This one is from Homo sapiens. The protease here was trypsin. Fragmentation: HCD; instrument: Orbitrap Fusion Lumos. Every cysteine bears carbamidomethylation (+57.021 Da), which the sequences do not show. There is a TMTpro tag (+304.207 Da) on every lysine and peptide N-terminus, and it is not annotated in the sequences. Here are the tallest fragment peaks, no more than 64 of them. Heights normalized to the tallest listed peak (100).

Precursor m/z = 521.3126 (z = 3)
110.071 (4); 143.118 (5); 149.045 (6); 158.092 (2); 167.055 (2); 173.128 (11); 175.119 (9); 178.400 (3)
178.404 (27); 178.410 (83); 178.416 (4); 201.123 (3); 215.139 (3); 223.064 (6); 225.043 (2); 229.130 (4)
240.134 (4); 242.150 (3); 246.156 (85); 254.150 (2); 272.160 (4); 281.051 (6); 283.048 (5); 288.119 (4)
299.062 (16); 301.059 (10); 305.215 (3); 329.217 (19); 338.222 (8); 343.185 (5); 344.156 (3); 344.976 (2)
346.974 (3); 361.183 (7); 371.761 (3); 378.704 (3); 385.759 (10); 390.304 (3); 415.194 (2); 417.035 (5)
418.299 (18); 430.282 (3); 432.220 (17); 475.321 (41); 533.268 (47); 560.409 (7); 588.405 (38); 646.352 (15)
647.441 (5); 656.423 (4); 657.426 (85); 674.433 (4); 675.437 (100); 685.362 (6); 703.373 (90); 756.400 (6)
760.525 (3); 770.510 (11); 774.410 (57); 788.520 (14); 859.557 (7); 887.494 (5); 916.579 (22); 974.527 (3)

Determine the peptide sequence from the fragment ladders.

Precursor neutral mass is 1560.916 Da (m/z 521.3126, charge state 3+).

y fragments, read from the C-terminus, starting with one water and one proton (19.018):
y1 175.119: +156.101 = R
y2 246.156: +71.037 = A
y3 361.183: +115.027 = D
y4 432.220: +71.037 = A
y5 533.268: +101.048 = T
y6 646.352: +113.084 = L/I
y7 703.373: +57.021 = G
y8 774.410: +71.037 = A
y9 887.494: +113.084 = L/I
y10 974.527: +87.033 = S
From the end of the y ladder to the whole peptide (MH+): 587.40 = a gap of unknown composition

Stepping through the b ions from the N-terminus, beginning from a proton (1.007):
b1 418.299: +417.292 = L/I with the terminal +304.21
b2 475.321: +57.022 = G
b3 588.405: +113.084 = L/I
b4 675.437: +87.032 = S
b5 788.520: +113.083 = L/I
b6 859.557: +71.037 = A
b7 916.579: +57.022 = G

matched_peptide = IGISIAGLTADAR; calculated_mass = 1560.916 Da. The mass differences alone cannot distinguish L from I.

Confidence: 99%
Explained peaks: {"y1-NH3": 158.092, "int. IS-CO": 173.128, "y1": 175.119, "int. IS": 201.123, "int. LT": 215.139, "y2-NH3": 229.130, "int. IAG": 242.150, "y2": 246.156, "int. SIA-H2O": 254.150, "int. SIA": 272.160, "int. TAD": 288.119, "tag ion": 305.215, "y7-H2O 2+": 343.185, "y3-NH3": 344.156, "y3": 361.183, "y8-H2O 2+": 378.704, "a1": 390.304, "y4-NH3": 415.194, "b1": 418.299, "y4": 432.220, "b2": 475.321, "y5": 533.268, "a3": 560.409, "b3": 588.405, "y6": 646.352, "a4": 647.441, "b4-H2O": 657.426, "b4": 675.437, "y7-H2O": 685.362, "y7": 703.373, "y8-H2O": 756.400, "a5": 760.525, "b5-H2O": 770.510, "y8": 774.410, "b5": 788.520, "b6": 859.557, "y9": 887.494, "b7": 916.579, "y10": 974.527}